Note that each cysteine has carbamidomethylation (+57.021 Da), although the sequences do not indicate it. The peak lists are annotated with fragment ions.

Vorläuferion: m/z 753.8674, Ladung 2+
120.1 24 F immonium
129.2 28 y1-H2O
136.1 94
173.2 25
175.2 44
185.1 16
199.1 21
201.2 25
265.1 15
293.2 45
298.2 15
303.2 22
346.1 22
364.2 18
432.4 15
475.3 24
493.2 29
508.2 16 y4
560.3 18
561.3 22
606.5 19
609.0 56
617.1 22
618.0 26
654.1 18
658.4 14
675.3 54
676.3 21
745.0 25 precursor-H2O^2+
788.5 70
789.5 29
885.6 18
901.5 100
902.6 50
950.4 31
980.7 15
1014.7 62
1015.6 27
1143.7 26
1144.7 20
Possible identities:
- AADEHNITM[+15.9949]IFTK, tentative, 55%
- AQYEELAEQNRR, doubtful, 5%
Neutral mass: 1505.720 Da

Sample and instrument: Species sampled: Buchnera aphidicola str. APS (Acyrthosiphon pisum). Digestion: trypsin. Measurements were performed with Orbitrap Fusion as the instrument. MS2 resolution: low (0.5 m/z tolerance).